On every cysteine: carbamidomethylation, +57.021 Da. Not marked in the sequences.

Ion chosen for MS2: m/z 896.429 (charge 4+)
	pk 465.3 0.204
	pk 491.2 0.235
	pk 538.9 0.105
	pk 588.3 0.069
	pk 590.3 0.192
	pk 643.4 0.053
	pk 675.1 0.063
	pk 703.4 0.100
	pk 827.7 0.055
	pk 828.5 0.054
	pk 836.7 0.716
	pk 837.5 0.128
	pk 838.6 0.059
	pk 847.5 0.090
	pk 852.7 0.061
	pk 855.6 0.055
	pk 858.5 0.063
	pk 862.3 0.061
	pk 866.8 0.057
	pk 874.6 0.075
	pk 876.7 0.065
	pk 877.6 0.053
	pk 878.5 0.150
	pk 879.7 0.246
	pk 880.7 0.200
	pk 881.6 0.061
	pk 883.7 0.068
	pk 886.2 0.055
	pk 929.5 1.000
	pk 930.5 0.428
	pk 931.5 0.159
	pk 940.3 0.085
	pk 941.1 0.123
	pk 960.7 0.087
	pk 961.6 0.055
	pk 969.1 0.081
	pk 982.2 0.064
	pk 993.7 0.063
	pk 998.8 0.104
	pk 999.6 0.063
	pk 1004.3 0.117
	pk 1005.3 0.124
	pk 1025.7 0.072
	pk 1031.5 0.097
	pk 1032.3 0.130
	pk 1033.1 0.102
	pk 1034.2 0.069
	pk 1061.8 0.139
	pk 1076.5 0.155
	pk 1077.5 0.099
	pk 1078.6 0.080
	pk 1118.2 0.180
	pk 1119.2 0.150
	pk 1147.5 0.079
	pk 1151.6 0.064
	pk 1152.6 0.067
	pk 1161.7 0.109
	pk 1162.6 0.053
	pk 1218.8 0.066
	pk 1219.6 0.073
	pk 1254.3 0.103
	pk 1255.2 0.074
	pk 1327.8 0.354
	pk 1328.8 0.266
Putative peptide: CWQLGDANPILFIHDVGAGGLSNAM[Oxidation]PELVSDGGR [strong, 90%]
Molecular formula: C155H240N44O50S2
Matched intensity: 47%
Measured neutral mass: 3581.687 Da
Fragment annotation: y5+ = 491.2, y6+ = 590.3, y7+ = 703.4, y9+ = 929.5, y9++ = 465.3, y10+ = 1076.5, y10++ = 538.9, y11+ = 1147.5, y13++ = 675.1, y18++ = 852.7, b4+ = 588.3, b16++ = 940.3, b17++ = 969.1, b18++ = 1004.3, b20++ = 1061.8, b21++ = 1118.2, b22++ = 1161.7, b23++ = 1218.8, b24++ = 1254.3, b25++ = 1327.8, y9+ isotope = 930.5, y10+ isotope = 1077.5

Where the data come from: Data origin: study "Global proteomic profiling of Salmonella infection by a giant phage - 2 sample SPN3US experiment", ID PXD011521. Protease for the digest: trypsin. Instrument for these spectra: LTQ Orbitrap Velos. Fragment tolerance: 0.5 m/z.